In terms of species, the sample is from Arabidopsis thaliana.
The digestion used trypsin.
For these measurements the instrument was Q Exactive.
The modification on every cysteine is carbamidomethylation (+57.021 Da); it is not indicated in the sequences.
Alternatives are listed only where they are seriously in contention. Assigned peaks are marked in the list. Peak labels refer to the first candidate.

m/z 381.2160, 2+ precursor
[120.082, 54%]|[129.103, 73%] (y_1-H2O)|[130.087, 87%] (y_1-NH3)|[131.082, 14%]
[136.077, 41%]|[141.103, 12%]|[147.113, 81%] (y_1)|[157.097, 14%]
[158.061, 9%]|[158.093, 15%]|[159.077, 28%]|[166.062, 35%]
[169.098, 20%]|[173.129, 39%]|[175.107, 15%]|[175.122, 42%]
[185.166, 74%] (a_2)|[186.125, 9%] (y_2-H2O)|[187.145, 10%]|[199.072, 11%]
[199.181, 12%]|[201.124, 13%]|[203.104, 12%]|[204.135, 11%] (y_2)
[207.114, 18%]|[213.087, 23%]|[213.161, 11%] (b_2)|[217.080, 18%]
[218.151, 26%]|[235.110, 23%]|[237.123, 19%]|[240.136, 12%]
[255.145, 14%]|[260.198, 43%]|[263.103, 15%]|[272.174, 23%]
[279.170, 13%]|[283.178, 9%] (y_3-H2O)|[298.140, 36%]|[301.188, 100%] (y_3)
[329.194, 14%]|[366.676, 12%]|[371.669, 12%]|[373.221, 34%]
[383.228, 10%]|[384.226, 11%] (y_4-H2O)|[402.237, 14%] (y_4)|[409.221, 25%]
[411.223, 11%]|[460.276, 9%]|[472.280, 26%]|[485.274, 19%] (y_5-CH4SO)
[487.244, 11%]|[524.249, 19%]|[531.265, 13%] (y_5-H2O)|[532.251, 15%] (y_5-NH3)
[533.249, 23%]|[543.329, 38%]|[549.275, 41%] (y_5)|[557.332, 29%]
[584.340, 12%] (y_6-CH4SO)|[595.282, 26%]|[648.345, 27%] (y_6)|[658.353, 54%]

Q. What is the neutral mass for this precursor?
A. It is 760.417 Da, since (m/z − 1.00728) × 2 gives that value.

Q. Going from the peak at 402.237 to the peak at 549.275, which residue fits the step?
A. Difference 147.038, in line with methionine (M) with oxidation (residue mass 147.035).

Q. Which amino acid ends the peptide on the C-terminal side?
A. The residue is lysine (K).

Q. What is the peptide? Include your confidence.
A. LVM[Oxidation]TPGK
Assignment confidence: 99%

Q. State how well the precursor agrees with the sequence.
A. Calc. m/z 381.2149, error +2.8 ppm.

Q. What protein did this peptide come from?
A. Delta-1-pyrroline-5-carboxylate synthase A (P5CSA, P54887), residues 359 to 365; the same sequence is also encoded elsewhere (other genes: 3).

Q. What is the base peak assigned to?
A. mz=301.188; ion=y_3; description=the last 3 residues (PGK), charge 1+